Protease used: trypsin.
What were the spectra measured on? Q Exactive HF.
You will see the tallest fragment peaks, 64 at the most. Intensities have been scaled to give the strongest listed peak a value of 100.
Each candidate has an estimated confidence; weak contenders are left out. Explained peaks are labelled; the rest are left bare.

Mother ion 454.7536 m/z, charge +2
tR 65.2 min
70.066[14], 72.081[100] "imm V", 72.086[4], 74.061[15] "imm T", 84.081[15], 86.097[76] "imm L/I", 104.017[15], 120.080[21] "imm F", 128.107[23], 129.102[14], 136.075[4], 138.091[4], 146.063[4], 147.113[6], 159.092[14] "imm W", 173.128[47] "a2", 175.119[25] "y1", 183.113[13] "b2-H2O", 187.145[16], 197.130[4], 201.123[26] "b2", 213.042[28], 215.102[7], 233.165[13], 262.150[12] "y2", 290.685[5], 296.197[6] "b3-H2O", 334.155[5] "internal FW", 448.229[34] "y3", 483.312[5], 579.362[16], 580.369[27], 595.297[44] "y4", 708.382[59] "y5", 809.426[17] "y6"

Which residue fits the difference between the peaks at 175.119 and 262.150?
Difference 87.031, in line with serine (S) (residue mass 87.032).

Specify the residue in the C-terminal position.
Arginine [R].

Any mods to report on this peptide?
Nope.

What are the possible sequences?
VTLFWSR (99%)